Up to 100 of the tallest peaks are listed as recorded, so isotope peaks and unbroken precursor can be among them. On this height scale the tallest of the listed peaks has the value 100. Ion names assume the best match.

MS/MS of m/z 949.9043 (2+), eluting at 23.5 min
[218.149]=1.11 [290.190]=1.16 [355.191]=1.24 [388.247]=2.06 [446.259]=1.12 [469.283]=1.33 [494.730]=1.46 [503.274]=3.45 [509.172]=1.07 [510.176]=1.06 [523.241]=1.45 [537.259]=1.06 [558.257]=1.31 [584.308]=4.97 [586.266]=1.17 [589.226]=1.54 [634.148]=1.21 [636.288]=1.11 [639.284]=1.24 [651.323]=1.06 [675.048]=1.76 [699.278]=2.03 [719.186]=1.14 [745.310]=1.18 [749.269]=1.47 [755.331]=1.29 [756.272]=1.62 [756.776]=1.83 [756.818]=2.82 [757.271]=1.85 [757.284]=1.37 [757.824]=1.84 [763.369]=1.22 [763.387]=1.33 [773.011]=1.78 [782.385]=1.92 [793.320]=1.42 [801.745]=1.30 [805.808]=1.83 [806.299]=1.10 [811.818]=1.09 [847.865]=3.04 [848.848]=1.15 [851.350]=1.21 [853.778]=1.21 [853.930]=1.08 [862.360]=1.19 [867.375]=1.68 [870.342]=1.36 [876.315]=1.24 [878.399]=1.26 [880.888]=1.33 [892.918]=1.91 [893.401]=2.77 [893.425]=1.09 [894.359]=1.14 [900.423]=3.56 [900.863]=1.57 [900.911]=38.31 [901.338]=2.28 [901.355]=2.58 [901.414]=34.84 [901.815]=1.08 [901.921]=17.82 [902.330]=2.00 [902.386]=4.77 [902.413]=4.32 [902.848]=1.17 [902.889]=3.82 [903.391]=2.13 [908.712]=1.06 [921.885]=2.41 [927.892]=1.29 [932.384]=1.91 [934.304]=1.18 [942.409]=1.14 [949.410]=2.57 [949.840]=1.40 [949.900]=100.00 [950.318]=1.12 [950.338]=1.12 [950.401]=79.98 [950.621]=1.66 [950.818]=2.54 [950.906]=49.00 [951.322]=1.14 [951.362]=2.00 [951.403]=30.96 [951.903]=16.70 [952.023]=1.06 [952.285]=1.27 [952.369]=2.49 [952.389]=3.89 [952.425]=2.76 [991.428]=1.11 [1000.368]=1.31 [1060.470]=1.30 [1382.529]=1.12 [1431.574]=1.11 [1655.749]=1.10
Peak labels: y2 218.149, y4 388.247, y5 503.274, b4 469.283, b5 584.308, b12++ 756.272, b13++ 805.808, b13-H3PO4++ 756.818, parent-H3PO4++ 900.911, parent++ 949.900, b12++ isotope 756.776, b12++ 2nd isotope 757.271, b12++ 2nd isotope 757.284, parent-H3PO4++ isotope 901.414, parent-H3PO4++ 2nd isotope 901.921, parent++ isotope 950.401, parent++ 2nd isotope 950.906, parent++ 3rd isotope 951.403
Candidates, best first: {"RQALDS(+79.97)EEEEEDVAAK": 0.50}
Neutral mass: 1897.794 Da

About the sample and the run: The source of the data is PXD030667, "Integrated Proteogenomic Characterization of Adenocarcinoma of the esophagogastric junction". Taxon: Homo sapiens. Digestion protease: trypsin. The spectra were recorded on autoflex.